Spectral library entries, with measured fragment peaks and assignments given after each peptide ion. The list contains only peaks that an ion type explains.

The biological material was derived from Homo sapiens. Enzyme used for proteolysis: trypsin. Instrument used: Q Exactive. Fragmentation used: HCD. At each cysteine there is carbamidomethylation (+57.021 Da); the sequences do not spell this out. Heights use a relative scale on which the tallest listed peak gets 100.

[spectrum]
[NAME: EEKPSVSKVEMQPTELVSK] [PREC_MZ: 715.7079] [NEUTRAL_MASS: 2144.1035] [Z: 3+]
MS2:
104.053=3 immonium M
129.102=100 y1-18
130.086=5 y1-17
147.112=9 y1
185.092=4 b3-18(2+)
216.134=9 y2-18
226.155=3 internal KP
229.118=3 internal VE
231.097=6 a2
234.145=20 y2
241.081=3 b2-18
259.092=3 b2
266.147=3 internal PSV-18
284.160=4 internal PSV
310.139=3 internal PTE-18
328.149=4 internal PTE
333.213=6 y3
369.176=4 b3-18
371.193=4 internal PSVS
387.223=5 y7(2+)
441.233=8 internal PTEL
446.296=6 y4
483.765=3 b9-18(2+)
499.287=6 internal PSVSK
540.303=6 internal PTELV
598.355=6 internal PSVSKV
629.679=4 y17(3+)
630.011=5 y17(3+) M+1
652.329=7 b6-18
676.386=3 y6
677.836=3 b12-18(2+)
709.702=14 precursor-18(3+)
738.388=5 y13(2+)
739.357=3 b7-18
773.438=50 y7
831.440=4 y15(2+)
841.906=3 b15-17(2+)
867.454=3 b8-18
870.961=4 y16-18(2+)
871.458=4 y16-17(2+)
879.966=32 y16(2+)
884.468=8 y8-17
901.496=6 y8
1032.535=10 y9
1161.580=15 y10
1260.650=10 y11
Reliability: 99%

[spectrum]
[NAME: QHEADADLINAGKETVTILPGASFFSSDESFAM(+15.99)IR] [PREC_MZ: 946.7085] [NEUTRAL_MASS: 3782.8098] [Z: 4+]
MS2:
120.081=91 immonium F
155.081=33 internal PG
175.119=34 y1
226.118=45 internal PGA
235.107=14 internal SF
249.098=17 b2-17
266.125=15 b2
288.203=23 y2
313.150=31 internal PGAS
435.238=27 y3
460.217=13 internal PGASF
506.274=35 y4
564.203=16 b5-17
607.287=13 internal PGASFF
653.343=26 y5
676.373=17 y6-64
740.373=44 y6
750.267=23 b7-17
805.417=15 y7-64
846.907=14 b16(2+)
851.400=16 y7-18
863.350=24 b8-17
869.416=34 y7
880.379=23 b8
882.896=42 y16(2+)
888.431=33 b17-18(2+)
897.439=28 b17(2+)
920.443=14 y8-64
944.972=39 b18-18(2+)
953.977=37 b18(2+)
975.444=13 b9-18
976.437=27 b9-17
984.441=35 y8
993.459=38 b9
1001.511=33 b19-18(2+)
1007.477=23 y9-64
1010.518=43 b19(2+)
1011.020=61 b19(2+) M+1
1071.473=57 y9
1090.481=14 b10-17
1094.513=44 y10-64
1107.501=13 b10
1158.504=100 y10
1161.518=25 b11-17
1178.540=18 b11
1241.579=35 y11-64
1305.575=58 y11
1452.641=17 y12
1539.675=15 y13
1764.784=15 y16
Reliability: 99%

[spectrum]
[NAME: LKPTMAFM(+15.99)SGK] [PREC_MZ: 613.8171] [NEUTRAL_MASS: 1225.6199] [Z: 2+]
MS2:
129.102=100 y1-18
171.112=6 internal PT-28
181.097=2 internal PT-18
199.107=7 internal PT
204.134=1 y2
225.160=2 b2-17
242.186=9 b2
291.166=3 y3
312.137=2 internal PTM-18
330.148=2 internal PTM
374.203=2 y4-64
401.185=3 internal PTMA
438.201=5 y4
461.228=4 y9-64(2+)
484.223=2 y9-18(2+)
493.226=18 y9(2+)
521.270=3 y5-64
525.275=1 y10-64(2+)
548.256=2 internal PTMAF
557.273=4 y10(2+)
585.268=6 y5
592.308=3 y6-64
656.305=9 y6
695.289=2 internal PTMAFM(+15.99)
723.347=6 y7-64
787.345=16 y7
824.395=5 y8-64
870.383=1 y8-18
888.392=14 y8
921.447=39 y9-64
967.433=4 y9-18
985.444=51 y9
Reliability: 99%